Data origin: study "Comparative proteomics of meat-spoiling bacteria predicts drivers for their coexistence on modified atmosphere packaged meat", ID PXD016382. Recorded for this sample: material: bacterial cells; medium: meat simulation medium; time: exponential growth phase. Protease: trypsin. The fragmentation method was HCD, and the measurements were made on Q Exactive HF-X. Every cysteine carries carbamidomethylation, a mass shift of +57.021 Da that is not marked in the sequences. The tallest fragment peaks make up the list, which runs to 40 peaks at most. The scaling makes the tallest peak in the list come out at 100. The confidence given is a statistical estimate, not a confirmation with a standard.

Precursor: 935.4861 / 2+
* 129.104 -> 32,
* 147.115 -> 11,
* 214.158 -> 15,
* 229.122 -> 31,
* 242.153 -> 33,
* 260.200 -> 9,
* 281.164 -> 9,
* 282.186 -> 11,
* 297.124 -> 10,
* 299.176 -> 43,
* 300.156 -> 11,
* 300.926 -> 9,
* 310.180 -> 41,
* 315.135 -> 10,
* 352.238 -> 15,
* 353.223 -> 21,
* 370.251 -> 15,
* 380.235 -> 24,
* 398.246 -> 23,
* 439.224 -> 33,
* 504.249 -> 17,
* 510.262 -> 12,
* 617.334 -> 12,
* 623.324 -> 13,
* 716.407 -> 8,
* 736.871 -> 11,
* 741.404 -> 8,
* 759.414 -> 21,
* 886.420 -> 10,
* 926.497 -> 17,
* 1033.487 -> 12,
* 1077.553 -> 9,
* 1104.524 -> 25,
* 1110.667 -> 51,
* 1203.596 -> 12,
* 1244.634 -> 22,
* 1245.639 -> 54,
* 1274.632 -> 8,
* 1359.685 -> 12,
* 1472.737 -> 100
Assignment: QLGVPTAVAFSNYFEAR
Confidence in the match: fairly confident
Modifications: none | Elemental formula: C86H128N22O25 | Mass error: +8.3 ppm | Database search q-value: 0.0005 | Order taken from the database: Q1-L2, P5-T6, S11-R17
Assigned peaks:
| m/z | ion |
|---|---|
| 1472.74 | y13 |
| 299.18 | b3 |
| 242.15 | b2 |
| 1104.52 | y9 |
| 380.24 | b4-H2O |
| 398.25 | b4 |
| 214.16 | a2 |
| 370.25 | a4 |
| 1033.49 | y8 |
| 1203.60 | y10 |
| 736.87 | y13++ |
| 886.42 | y7 |
| 281.16 | b3-H2O |
| 1274.63 | y11 |
Probable co-eluting peptide: KWETTLPIALVIGNEGK (2+, m/z 935.04): y1 147.12, y5 504.25, y6 617.33, y7 716.41, b6 759.41, y11 1110.67